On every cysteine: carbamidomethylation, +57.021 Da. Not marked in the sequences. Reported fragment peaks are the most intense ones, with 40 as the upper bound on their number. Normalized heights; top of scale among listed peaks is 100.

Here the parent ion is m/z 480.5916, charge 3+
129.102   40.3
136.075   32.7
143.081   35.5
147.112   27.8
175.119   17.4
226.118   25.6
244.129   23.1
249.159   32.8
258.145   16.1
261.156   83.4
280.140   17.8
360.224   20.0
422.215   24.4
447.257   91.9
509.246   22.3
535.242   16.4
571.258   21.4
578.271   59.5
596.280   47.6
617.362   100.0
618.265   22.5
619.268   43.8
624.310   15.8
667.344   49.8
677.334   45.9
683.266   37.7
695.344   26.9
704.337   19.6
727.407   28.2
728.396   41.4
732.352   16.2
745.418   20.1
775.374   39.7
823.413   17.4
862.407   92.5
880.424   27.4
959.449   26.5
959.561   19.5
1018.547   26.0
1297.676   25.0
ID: AAAAHSSVQGISVNK
Posterior probability: 0.99
Not ruled out: nothing close
PTMs: none
Calculated mass: 1438.7528 Da
Precursor mass error: +0.1 ppm
Matched intensity: 69%
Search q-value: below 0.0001
Order not shown by the fragments: A3-H5
Marked peaks:
129.102   40.3 [y1-18]
136.075   32.7 [unassigned]
143.081   35.5 [b2]
147.112   27.8 [y1]
175.119   17.4 [unassigned]
226.118   25.6 [unassigned]
244.129   23.1 [y2-17]
249.159   32.8 [unassigned]
258.145   16.1 [internal-GIS]
261.156   83.4 [y2]
280.140   17.8 [internal-AAH]
360.224   20.0 [y3]
422.215   24.4 [b5]
447.257   91.9 [y4]
509.246   22.3 [b6]
535.242   16.4 [unassigned]
571.258   21.4 [unassigned]
578.271   59.5 [b7-18]
596.280   47.6 [b7]
617.362   100.0 [y6]
618.265   22.5 [unassigned]
619.268   43.8 [unassigned]
624.310   15.8 [unassigned]
667.344   49.8 [unassigned]
677.334   45.9 [b8-18]
683.266   37.7 [unassigned]
695.344   26.9 [b8]
704.337   19.6 [unassigned]
727.407   28.2 [y7-18]
728.396   41.4 [y7-17]
732.352   16.2 [unassigned]
745.418   20.1 [y7]
775.374   39.7 [unassigned]
823.413   17.4 [b9]
862.407   92.5 [b10-18]
880.424   27.4 [b10]
959.449   26.5 [unassigned]
959.561   19.5 [unassigned]
1018.547   26.0 [y10]
1297.676   25.0 [y13]

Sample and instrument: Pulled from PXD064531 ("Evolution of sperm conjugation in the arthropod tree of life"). Experimental condition: organism: Cuerna striata; material: spermatostyles (pooled from several males); extract: SDS-PAGE gel slice, in-gel tryptic digest; fraction: gel slice 4. Cleaved with trypsin. Instrument: Orbitrap Fusion Lumos.